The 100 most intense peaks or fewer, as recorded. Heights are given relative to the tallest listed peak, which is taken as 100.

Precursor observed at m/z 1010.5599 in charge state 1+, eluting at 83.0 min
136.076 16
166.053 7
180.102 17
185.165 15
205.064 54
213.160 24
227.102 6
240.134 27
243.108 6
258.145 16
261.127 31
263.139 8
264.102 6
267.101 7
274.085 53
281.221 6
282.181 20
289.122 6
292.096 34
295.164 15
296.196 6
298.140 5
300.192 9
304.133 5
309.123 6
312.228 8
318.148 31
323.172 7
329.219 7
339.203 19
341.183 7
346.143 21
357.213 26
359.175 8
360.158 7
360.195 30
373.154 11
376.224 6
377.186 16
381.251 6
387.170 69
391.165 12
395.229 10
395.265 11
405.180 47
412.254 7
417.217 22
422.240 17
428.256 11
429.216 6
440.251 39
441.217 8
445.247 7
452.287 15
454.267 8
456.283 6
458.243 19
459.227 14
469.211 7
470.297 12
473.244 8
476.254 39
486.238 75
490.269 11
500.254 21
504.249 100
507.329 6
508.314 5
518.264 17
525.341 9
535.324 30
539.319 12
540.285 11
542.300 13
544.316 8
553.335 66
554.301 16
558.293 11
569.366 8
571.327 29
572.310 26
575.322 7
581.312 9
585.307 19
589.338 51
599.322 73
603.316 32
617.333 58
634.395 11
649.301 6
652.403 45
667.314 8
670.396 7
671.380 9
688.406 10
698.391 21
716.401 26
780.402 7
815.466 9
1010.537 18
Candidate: VLM[Oxidation]GSLVYL
Posterior probability: 99%
PTMs: oxidation on M3
Theoretical neutral mass: 1009.5518 Da
Precursor error: +0.8 ppm
Intensity explained: 53%
Taxon: Homo sapiens
Observed mass: 1009.553 Da
Assigned peaks: 295.164: y2 +YL; 213.160: b2 +VL; 360.195: b3 +M[Oxidation]; 417.217: b4 +G; 504.249: b5 +S; 617.333: b6 +L; 716.401: b7 +V; 376.224: y3-18; 780.402: y7-18; 296.196: b3-64; 440.251: b5-64; 486.238: b5-18; 553.335: b6-64; 599.322: b6-18; 652.403: b7-64; 698.391: b7-18; 815.466: b8-64; 185.165: a2; 476.254: a5; 589.338: a6; 688.406: a7; 240.134: int. GSL-18; 258.145: int. GSL; 274.085: int. M[Oxidation]GS-18; 282.181: int. SLV-18; 292.096: int. M[Oxidation]GS; 300.192: int. SLV; 318.148: int. LM[Oxidation]G; 357.213: int. GSLV; 405.180: int. LM[Oxidation]GS; 136.076: immonium Y

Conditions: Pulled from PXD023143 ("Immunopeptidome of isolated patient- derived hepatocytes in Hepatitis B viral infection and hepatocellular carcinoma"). Source species: Homo sapiens. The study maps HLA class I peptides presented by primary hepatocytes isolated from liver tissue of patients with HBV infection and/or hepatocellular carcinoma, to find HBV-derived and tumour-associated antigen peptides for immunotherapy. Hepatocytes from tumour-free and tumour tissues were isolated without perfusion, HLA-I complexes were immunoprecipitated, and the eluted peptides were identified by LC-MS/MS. Recorded for this sample: extract: HLA-I bound peptides (immunoprecipitation). The peptides went into the measurement without being digested by a protease. Spectra were recorded on Orbitrap Fusion Lumos using HCD fragmentation.